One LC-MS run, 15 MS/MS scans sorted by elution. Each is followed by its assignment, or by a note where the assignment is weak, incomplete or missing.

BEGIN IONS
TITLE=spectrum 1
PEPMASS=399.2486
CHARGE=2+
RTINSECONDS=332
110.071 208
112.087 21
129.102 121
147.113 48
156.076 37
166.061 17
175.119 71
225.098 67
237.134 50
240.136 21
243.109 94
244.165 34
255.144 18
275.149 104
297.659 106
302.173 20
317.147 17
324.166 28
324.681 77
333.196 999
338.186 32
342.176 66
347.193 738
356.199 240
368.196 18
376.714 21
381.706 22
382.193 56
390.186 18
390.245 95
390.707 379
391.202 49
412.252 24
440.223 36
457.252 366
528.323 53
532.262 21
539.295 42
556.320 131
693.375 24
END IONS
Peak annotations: y1-H2O+ 129.102, y1+ 147.113, b2-H2O+ 240.136, y2+ 244.165, precursor-H2O++ 390.245, y4+ 412.252
Top candidate: EKKPAPK 0.90
Share of listed intensity explained: 7%
Cleavages seen: 3 of 6
Organism: Akkermansia muciniphila

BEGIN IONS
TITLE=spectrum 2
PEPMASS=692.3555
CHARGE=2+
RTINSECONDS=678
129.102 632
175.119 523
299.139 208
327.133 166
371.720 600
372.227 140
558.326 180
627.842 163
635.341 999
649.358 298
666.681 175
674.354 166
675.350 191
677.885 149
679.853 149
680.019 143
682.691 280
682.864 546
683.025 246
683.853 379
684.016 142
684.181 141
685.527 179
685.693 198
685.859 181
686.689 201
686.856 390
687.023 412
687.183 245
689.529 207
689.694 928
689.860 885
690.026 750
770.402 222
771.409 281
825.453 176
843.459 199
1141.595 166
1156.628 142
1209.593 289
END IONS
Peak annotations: y1+ 175.119, a2+ 299.139, b2+ 327.133, y6++ 371.720, precursor-NH3++ 683.853, b10+ 1209.593
Top candidate: YYLSDGERPKR 0.90
Share of listed intensity explained: 17%
Cleavages seen: 3 of 10
Organism: Akkermansia muciniphila

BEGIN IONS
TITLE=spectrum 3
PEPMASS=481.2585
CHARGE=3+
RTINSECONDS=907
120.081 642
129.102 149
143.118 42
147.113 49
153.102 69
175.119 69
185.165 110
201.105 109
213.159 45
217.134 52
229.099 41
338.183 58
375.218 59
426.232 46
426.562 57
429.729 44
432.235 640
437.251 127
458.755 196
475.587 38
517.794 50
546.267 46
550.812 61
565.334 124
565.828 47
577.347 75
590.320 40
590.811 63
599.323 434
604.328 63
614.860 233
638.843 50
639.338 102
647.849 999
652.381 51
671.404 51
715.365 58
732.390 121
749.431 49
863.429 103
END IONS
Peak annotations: F immonium 120.081, y1+ 175.119, a2+ 217.134, y2+ 338.183, y6++ 375.218, y10+++ 432.235, y3+ 437.251, precursor-NH3+++ 475.587, y8++ 517.794, int(PYRE) 546.267, y9-H2O++ 590.320, y9-NH3++ 590.811, y9++ 599.323, y10-H2O++ 638.843, y10-NH3++ 639.338, y10++ 647.849, y5+ 652.381, y6+ 749.431
Top candidate: FPYREPSKVYR 0.99
Share of listed intensity explained: 65%
Cleavages seen: 8 of 10
Organism: Akkermansia muciniphila

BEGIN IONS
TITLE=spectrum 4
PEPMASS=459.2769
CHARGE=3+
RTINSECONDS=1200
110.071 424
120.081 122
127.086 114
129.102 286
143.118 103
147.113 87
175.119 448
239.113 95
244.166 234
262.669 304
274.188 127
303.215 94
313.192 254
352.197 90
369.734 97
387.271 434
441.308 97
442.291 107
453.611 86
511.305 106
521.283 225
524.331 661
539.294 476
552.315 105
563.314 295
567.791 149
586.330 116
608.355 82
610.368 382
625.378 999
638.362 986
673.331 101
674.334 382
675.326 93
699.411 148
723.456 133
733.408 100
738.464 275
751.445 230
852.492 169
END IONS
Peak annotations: H immonium 110.071, y1+ 175.119, int(TH) 239.113, y4++ 262.669, y2+ 274.188, y5++ 313.192, int(ITH) 352.197, y6++ 369.734, y3+ 387.271, b5-H2O+ 521.283, y4+ 524.331, b5+ 539.294, y5-NH3+ 608.355, a6+ 610.368, y5+ 625.378, b6+ 638.362, a7+ 723.456, y6+ 738.464, b7+ 751.445, b8+ 852.492
Top candidate: RPTPSVITHLVR 0.99
Share of listed intensity explained: 70%
Cleavages seen: 7 of 11
Organism: Akkermansia muciniphila

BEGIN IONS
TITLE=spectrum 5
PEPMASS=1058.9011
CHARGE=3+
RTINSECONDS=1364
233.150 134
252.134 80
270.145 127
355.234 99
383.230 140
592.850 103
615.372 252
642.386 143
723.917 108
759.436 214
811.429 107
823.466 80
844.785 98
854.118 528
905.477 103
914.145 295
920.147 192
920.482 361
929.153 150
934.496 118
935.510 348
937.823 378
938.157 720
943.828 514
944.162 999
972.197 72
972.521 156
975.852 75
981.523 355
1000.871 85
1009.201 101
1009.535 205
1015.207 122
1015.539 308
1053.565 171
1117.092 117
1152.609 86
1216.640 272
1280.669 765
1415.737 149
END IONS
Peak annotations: y2+ 233.150, int(PTA-H2O) 252.134, int(PTA) 270.145, int(PTAI) 383.230, b10++ 592.850, y6+ 615.372, b11++ 642.386, b12++ 723.917, b13++ 759.436, b15++ 823.466, b17++ 935.510, y10-H2O+ 1053.565, b20++ 1117.092, b21++ 1152.609, b22++ 1216.640, b23++ 1280.669, y26-H2O++ 1415.737
Top candidate: LGRQQMTKLKVYAGASHPHEAQQPTAITL 0.90
Share of listed intensity explained: 35%
Cleavages seen: 11 of 28
Organism: Akkermansia muciniphila

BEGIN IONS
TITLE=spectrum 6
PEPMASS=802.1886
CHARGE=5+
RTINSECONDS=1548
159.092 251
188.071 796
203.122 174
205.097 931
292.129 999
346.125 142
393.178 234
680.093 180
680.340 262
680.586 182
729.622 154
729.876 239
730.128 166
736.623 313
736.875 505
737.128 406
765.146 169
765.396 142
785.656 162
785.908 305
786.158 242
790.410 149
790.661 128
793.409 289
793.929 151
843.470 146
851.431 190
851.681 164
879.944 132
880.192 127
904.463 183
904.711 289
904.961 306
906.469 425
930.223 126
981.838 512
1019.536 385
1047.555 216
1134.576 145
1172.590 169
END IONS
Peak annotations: W immonium 159.092, a2+ 203.122, y1+ 205.097, y2+ 292.129, int(TED) 346.125, y3+ 393.178, b8+ 843.470
Top candidate: MVTKNVAVYSTGKDKQGSTADGHINNPELTEDNVTSW 0.60; another sequence or form 0.40

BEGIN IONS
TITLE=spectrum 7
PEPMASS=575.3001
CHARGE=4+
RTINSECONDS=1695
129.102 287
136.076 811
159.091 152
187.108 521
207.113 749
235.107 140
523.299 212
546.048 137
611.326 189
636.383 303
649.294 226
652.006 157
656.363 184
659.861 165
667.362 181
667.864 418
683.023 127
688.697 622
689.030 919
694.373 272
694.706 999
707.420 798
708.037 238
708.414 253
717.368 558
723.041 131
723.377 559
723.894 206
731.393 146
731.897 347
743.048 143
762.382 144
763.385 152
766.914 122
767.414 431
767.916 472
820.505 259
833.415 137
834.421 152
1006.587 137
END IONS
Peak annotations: y1-H2O+ 129.102, Y immonium 136.076, W immonium 159.091, y2-NH3+ 187.108, a2+ 207.113, b2+ 235.107, y4+ 523.299, y5+ 636.383, y11++ 659.861, y18+++ 688.697, y18+++ iso1 689.030, y6+ 707.420, y19+++ 743.048, y7+ 820.505, y8+ 1006.587
Top candidate: AYGCDDKVKPSQWLAIYRGK 0.90
Share of listed intensity explained: 47%
Cleavages seen: 8 of 19
Organism: Akkermansia muciniphila

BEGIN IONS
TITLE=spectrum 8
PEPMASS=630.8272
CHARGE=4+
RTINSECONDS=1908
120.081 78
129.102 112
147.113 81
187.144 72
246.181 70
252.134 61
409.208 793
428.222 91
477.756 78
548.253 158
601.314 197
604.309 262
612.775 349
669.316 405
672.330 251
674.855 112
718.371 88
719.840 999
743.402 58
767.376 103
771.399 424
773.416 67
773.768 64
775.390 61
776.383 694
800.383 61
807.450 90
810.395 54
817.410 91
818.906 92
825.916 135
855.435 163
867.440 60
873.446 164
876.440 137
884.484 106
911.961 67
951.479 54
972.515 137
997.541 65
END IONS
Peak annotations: F immonium 120.081, y1-H2O+ 129.102, y1+ 147.113, y2+ 246.181, y12++ 601.314, b6+ 672.330, y13++ 674.855, y14++ 718.371, a7+ 743.402, b7+ 771.399, y15++ 775.390, b16-H2O++ 810.395, y16++ 818.906, b8+ 884.484, y10+ 997.541
Top candidate: ETRVDAVLSNSFGFGGHNSSVIVK 0.90
Share of listed intensity explained: 26%
Cleavages seen: 10 of 23
Organism: Akkermansia muciniphila

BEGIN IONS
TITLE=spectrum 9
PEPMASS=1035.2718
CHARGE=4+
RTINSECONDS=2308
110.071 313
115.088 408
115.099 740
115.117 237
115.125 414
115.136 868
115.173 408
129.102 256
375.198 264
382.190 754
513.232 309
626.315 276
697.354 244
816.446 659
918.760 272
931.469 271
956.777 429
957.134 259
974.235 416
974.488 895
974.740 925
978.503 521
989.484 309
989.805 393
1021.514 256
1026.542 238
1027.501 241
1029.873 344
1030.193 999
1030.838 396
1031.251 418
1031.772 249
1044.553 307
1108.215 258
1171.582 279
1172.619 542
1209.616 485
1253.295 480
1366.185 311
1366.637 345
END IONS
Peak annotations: H immonium 110.071, y1-H2O+ 129.102, b3+ 382.190, b4+ 513.232, b5+ 626.315, b6+ 697.354, y8+ 816.446, b24+++ 918.760, y9+ 931.469, y35++++ 974.235, y35++++ iso1 974.488, y35++++ iso2 974.740, b26+++ 989.484, y10-H2O+ 1026.542, y10+ 1044.553, b29+++ 1108.215, y32+++ 1171.582
Top candidate: MLHMLASHYVSRDMPAQAAEVYHDLVKLDPTDSVAVK 0.90
Share of listed intensity explained: 41%
Cleavages seen: 10 of 36
Organism: Akkermansia muciniphila

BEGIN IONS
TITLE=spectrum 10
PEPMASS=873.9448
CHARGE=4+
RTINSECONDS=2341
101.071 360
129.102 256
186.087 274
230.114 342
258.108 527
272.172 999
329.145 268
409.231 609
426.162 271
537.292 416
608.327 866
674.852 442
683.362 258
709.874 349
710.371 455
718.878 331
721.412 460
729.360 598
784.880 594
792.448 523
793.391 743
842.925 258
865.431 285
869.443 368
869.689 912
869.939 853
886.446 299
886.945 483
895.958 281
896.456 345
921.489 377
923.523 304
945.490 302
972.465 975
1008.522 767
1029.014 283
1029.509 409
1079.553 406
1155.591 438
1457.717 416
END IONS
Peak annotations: a1+ 101.071, int(AN) 186.087, a2+ 230.114, b2+ 258.108, y2+ 272.172, b3+ 329.145, y3+ 409.231, b4-NH3+ 426.162, y4+ 537.292, y5+ 608.327, b12-NH3++ 674.852, b12++ 683.362, b13-H2O++ 709.874, b13-NH3++ 710.371, b13++ 718.878, y6+ 721.412, y14++ 729.360, y15-NH3++ 784.880, y7+ 792.448, y15++ 793.391, y16++ 842.925, precursor-H2O++++ 869.443, precursor-NH3++++ 869.689, precursor-NH3++++ iso1 869.939, y17++ 886.446, y17++ iso1 886.945, b17-H2O++ 895.958, b17-NH3++ 896.456, y8+ 921.489, b18-H2O++ 945.490, y19++ 972.465, y9+ 1008.522, y20++ 1029.014, y20++ iso1 1029.509, y10+ 1155.591, y14+ 1457.717
Top candidate: QEANPNLRVTIEALGDSVQGGSTFSEALAQHPR 0.99
Share of listed intensity explained: 93%
Cleavages seen: 18 of 32
Organism: Akkermansia muciniphila

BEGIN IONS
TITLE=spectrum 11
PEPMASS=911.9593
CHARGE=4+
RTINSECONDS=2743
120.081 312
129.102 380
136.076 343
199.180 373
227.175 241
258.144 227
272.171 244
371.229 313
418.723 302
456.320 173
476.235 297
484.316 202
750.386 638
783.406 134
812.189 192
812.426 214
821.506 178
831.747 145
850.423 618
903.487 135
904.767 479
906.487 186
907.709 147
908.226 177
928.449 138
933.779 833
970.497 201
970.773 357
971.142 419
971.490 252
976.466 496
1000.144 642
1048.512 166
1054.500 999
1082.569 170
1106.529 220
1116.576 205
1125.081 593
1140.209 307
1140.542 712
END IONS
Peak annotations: F immonium 120.081, Y immonium 136.076, a2+ 199.180, b2+ 227.175, int(TGV) 258.144, int(ITGV) 371.229, y7++ 418.723, a5+ 456.320, y8++ 476.235, b5+ 484.316, y19+++ 750.386, y22+++ 850.423, y23+++ 904.767, precursor-NH3++++ 907.709, y24+++ 933.779, y25+++ 976.466, y26+++ 1000.144, y27+++ 1054.500, y29+++ 1106.529, y19-NH3++ 1116.576, y19++ 1125.081, y30+++ 1140.209, y30+++ iso1 1140.542
Top candidate: LITGVYAQSYGQDPLVEEVRKMTDDFAERTGR 0.90
Share of listed intensity explained: 72%
Cleavages seen: 11 of 31
Organism: Akkermansia muciniphila

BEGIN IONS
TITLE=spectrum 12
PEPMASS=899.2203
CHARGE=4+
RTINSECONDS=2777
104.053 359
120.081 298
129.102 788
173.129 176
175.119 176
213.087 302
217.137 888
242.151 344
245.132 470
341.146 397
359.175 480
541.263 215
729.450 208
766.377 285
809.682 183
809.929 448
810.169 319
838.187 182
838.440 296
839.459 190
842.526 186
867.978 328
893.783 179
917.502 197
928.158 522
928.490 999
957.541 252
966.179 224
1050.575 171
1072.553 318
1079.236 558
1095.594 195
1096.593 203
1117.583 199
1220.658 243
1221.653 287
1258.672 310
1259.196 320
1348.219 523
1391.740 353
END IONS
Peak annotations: M immonium 104.053, y1+ 175.119, a2+ 217.137, b2+ 245.132, int(PDQ) 341.146, b3+ 359.175, int(PDQLS) 541.263, y6+ 729.450, y28++++ 809.682, y28++++ iso1 809.929, y29++++ 838.187, y29++++ iso1 838.440, y7+ 842.526, y24+++ 928.158, y24+++ iso1 928.490, y8+ 957.541, y18++ 1050.575, y28+++ 1079.236, y23++ 1348.219, y24++ 1391.740
Top candidate: MINPDQLSPEQIQSIRTWAEEGLDLNAIQKR 0.90
Share of listed intensity explained: 58%
Cleavages seen: 9 of 30
Organism: Akkermansia muciniphila

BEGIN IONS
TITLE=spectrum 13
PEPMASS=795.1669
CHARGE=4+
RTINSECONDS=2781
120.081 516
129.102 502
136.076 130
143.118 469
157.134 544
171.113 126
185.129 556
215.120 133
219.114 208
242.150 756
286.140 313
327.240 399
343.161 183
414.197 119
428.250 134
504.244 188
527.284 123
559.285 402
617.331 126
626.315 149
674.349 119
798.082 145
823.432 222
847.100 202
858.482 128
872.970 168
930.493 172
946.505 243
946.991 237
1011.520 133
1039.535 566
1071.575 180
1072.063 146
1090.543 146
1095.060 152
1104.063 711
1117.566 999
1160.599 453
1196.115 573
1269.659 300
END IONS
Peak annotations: F immonium 120.081, y1-H2O+ 129.102, Y immonium 136.076, int(GI-CO) 143.118, a2+ 157.134, int(GI) 171.113, b2+ 185.129, int(FA) 219.114, b3+ 242.150, int(IGD) 286.140, int(GIGD) 343.161, int(GKEI) 428.250, b6+ 527.284, y10++ 559.285, y5+ 626.315, y18+++ 674.349, y15++ 823.432, b9+ 858.482, y16++ 872.970, y17++ 946.505, y19++ 1039.535, y20-H2O++ 1095.060, y20++ 1104.063, y10+ 1117.566, y21++ 1160.599, y22++ 1196.115, y23++ 1269.659
Top candidate: IAGIGDLFAIEGEFVTGKEIPSGHINTTYK 0.90
Share of listed intensity explained: 81%
Cleavages seen: 14 of 29
Organism: Akkermansia muciniphila

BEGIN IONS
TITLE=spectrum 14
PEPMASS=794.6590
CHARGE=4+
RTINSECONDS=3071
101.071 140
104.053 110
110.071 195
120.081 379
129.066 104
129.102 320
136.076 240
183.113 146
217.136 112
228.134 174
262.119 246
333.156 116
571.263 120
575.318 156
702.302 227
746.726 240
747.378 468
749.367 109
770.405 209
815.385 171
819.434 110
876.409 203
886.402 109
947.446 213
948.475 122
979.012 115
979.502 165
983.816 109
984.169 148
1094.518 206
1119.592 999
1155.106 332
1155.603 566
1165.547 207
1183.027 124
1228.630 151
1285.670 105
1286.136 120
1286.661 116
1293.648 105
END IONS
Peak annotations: a2+ 101.071, M immonium 104.053, F immonium 120.081, b2+ 129.066, Y immonium 136.076, b3+ 228.134, int(FN) 262.119, int(NFA) 333.156, y5+ 575.318, y20+++ 746.726, y21+++ 770.405, y22+++ 819.434, y8+ 876.409, y9+ 947.446, y17++ 979.012, y10+ 1094.518, y20++ 1119.592, y21++ 1155.106, y21++ iso1 1155.603, y11+ 1165.547, y22++ 1228.630, y23++ 1285.670, y12+ 1293.648
Top candidate: GAVGSSFNFAPALYQKLMKAFAEGDVETAR 0.90
Share of listed intensity explained: 65%
Cleavages seen: 13 of 29
Organism: Akkermansia muciniphila

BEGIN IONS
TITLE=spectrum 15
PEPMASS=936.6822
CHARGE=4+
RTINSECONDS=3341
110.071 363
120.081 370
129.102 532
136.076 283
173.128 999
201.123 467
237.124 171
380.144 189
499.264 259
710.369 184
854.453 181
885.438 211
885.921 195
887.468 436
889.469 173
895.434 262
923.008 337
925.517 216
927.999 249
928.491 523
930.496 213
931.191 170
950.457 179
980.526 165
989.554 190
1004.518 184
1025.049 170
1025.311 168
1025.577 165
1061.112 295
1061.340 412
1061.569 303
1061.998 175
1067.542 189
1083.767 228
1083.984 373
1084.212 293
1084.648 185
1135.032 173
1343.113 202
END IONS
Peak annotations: H immonium 110.071, F immonium 120.081, y1-H2O+ 129.102, Y immonium 136.076, a2+ 237.124, b3+ 380.144, y18-H2O++ 1061.998, y19++ 1135.032
Top candidate: TYDLEYEFPFGIQELEGIAYRTDYDLSCHQK 0.60; another sequence or form 0.40

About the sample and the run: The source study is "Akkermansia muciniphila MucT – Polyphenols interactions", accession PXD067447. The sample was taken from Akkermansia muciniphila ATCC BAA-835. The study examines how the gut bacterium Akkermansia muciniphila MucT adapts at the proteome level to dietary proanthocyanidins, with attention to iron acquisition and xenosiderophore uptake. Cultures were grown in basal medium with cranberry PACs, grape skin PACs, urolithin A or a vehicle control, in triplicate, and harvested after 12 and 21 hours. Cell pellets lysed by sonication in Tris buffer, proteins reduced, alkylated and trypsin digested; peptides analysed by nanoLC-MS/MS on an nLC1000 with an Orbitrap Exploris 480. Recorded for this sample: strain: MucT (ATCC BAA-835); material: cells; medium: basal medium; treatment: vehicle control; time: 12 h. Proteolysis was carried out with trypsin. Acquisition details: instrument Orbitrap Exploris 480, fragmentation HCD.